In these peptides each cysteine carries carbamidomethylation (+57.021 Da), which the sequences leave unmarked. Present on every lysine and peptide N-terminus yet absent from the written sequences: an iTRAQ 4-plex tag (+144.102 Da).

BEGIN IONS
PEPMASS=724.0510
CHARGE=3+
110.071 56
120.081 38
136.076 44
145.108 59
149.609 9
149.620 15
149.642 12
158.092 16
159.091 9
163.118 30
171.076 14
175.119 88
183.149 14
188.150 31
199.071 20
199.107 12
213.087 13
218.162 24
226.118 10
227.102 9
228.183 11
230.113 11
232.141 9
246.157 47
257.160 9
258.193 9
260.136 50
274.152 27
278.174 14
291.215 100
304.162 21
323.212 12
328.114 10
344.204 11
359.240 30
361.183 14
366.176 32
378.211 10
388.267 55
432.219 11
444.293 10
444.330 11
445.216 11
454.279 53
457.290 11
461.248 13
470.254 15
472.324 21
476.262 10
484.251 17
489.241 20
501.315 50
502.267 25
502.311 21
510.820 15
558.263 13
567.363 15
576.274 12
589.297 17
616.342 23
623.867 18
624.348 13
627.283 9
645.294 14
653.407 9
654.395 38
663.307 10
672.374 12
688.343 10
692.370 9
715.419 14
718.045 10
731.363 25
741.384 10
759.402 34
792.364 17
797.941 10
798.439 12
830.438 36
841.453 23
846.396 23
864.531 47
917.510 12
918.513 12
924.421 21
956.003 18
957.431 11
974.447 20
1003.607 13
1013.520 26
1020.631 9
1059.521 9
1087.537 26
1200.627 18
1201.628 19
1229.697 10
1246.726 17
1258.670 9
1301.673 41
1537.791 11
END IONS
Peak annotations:
ion	m/z
y1	291.22
y2	454.28
y3	567.36
y4	654.40
y6	864.53
y7	1020.63
y7 2+	510.82
y9	1246.73
y9 2+	623.87
y12 2+	797.94
y13 2+	841.45
y15 2+	956.00
b1	260.14
b2	361.18
b3	489.24
b4	576.27
b5	663.31
b7	924.42
y7-NH3	1003.61
y7-NH3 2+	502.31
y9-NH3	1229.70
y10-NH3 2+	672.37
b4-H2O	558.26
b5-H2O	645.29
b6-H2O	792.36
a1	232.14
a3	461.25
precursor-H2O 3+	718.05
imm F	120.08
imm Y	136.08
cleaved tag	145.11
y12 2+ M+1	798.44
Assignment: DTQSSFNPERPISLYK
Estimated probability: 0.99
PTMs: only the fixed ones
Calculated monoisotopic mass: 2169.1310 Da
Intensity explained: 37%
Cleavages seen: 12 of 15
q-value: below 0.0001
Protein's organism: Mus musculus
Measured neutral mass: 2169.131 Da

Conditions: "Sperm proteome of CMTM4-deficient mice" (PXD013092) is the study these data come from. Origin (species): Mus musculus. Experimental condition: material: sperm; itraq mix: Cmtm4 knockout and wild type. Peptides were produced with trypsin as the protease. Note that the instrument was Q Exactive.